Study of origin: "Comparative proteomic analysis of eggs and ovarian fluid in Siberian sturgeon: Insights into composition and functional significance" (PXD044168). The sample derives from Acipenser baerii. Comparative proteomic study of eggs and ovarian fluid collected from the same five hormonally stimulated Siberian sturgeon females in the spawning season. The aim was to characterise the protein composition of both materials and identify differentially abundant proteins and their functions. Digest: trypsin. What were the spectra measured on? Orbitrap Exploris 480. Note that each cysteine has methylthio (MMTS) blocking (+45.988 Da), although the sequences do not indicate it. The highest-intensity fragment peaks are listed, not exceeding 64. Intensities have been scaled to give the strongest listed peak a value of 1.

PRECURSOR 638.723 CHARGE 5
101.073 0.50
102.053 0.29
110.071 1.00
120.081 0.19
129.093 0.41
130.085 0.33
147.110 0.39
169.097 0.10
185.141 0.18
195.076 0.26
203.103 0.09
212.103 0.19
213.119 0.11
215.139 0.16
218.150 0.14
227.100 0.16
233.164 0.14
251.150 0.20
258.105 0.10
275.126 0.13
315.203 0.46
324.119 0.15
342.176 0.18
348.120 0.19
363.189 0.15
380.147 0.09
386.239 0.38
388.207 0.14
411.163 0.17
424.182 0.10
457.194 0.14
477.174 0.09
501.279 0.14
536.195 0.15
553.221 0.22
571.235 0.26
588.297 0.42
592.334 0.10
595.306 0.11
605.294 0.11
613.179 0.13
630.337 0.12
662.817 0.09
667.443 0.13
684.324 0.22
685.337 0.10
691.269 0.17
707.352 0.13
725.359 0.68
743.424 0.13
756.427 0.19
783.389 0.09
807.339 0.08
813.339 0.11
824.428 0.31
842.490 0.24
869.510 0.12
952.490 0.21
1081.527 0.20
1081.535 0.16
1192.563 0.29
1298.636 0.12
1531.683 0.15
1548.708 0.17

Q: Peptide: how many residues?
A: Residue count: 28.

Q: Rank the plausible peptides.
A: NPETEIVEILHHLVQNNQEQVHSDAPAK
Conf.: very strong, 99%

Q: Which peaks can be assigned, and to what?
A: 110.07: imm(H); 130.09: y1-NH3+; 147.11: y1+; 169.10: int(AP); 195.08: b2-NH3+; 212.10: b2+; 218.15: y2+; 251.15: int(LH); 275.13: int(HH); 315.20: y3+; 324.12: b3-NH3+; 342.18: int(VQN); 363.19: y7++; 386.24: y4+; 388.21: int(LHH); 411.16: int(HSDA); 424.18: b4-H2O+; 457.19: int(PETE); 553.22: b5-H2O+; 571.24: b5+; 588.30: y6+; 605.29: y11++; 684.32: b6+; 707.35: y7-H2O+; 725.36: y7+; 783.39: b7+; 824.43: y8+; 952.49: y9+; 1081.53: y10+; 1192.56: y11-NH3+; 1548.71: y14-NH3+